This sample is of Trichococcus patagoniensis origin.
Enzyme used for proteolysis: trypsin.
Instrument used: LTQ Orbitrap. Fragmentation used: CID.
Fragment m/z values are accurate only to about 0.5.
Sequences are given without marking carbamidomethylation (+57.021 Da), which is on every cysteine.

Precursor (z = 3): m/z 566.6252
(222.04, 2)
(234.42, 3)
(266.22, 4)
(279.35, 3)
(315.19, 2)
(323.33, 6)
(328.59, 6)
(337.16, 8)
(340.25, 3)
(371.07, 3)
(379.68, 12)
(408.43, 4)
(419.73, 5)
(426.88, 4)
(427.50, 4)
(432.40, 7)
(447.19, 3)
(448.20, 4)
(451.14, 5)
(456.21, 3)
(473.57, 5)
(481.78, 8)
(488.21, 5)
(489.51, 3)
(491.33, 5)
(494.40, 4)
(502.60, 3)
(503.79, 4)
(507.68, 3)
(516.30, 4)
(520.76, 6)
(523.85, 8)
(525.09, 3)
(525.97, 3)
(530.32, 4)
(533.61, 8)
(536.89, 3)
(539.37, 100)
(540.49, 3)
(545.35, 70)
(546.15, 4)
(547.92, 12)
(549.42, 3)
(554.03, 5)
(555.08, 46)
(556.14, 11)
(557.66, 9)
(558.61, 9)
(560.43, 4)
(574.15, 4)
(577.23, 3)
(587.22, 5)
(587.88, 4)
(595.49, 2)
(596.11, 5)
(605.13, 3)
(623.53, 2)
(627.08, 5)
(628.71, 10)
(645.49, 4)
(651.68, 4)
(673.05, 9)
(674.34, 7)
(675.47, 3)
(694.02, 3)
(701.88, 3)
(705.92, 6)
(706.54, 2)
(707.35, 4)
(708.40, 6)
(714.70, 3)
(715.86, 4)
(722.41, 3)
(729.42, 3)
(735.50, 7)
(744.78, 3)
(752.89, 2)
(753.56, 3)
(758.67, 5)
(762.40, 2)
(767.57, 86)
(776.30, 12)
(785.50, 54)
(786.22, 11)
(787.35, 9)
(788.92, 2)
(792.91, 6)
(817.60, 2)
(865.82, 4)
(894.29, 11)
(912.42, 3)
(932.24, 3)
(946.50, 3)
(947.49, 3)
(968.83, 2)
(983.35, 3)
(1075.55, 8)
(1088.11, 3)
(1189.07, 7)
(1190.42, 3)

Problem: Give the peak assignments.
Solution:
* 574.15 = b5+
* 673.05 = b6+
* 786.22 = b7+
* 776.30 = b13++
* 894.29 = y7-H2O+
* 767.57 = b13-H2O++ or b13-NH3++

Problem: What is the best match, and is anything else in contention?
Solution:
1. NGRVM[Oxidation]VICENPKHK 99%

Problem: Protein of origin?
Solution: Large ribosomal subunit protein bL36 (rpmJ, A0A2T5IP80), residues 20 to 33.

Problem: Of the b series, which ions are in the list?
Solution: b5, b6, b7 and b13.